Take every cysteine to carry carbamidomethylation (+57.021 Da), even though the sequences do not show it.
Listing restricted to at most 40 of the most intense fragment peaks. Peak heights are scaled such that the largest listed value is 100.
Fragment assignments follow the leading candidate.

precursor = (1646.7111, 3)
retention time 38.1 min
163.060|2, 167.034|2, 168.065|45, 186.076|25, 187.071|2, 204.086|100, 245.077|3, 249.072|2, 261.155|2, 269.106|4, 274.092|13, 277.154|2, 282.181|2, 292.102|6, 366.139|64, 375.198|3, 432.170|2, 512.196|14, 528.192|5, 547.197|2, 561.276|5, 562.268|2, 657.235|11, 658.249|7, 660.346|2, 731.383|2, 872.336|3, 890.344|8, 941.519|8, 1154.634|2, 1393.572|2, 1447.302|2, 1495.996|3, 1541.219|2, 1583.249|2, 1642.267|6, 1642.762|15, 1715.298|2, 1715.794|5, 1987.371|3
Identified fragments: {"168.065": "HexNAc-2H2O oxonium", "186.076": "HexNAc-H2O oxonium", "204.086": "HexNAc oxonium", "261.155": "y3", "269.106": "b2", "274.092": "NeuAc-H2O oxonium", "282.181": "internal PIA", "292.102": "NeuAc oxonium", "366.139": "HexHexNAc oxonium", "375.198": "y4", "432.170": "b3", "512.196": "HexHexNAcFuc oxonium", "528.192": "Hex2HexNAc oxonium", "547.197": "b4", "561.276": "y5", "657.235": "HexHexNAcNeuAc oxonium", "660.346": "y6", "731.383": "y7", "872.336": "b7-H2O", "890.344": "b7", "941.519": "y9", "1154.634": "y11", "1642.267": "Y1 2+", "1642.762": "Y1 2+ 13C", "1715.298": "Y1+Fuc 2+", "1715.794": "Y1+Fuc 2+ 13C"}
Best match: MHYDQSQPPYYN[+1856.6556]VTAMNVPIAVWNGGK via the M+1 peak
Chance of being right: 0.90
Modifications: an N-glycan of composition HexNAc3Hex5Fuc1NeuAc1 on N12 | Formula: C210H318N40O92S2 | Bonds covered: 11 of 26 | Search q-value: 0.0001 | Residues the ladder does not order: M1-H2, Q5-Q7, P8-M16, N17-V18, P19-I20, G25-K27

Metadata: The proteins were cleaved with trypsin. Fragmentation type: HCD.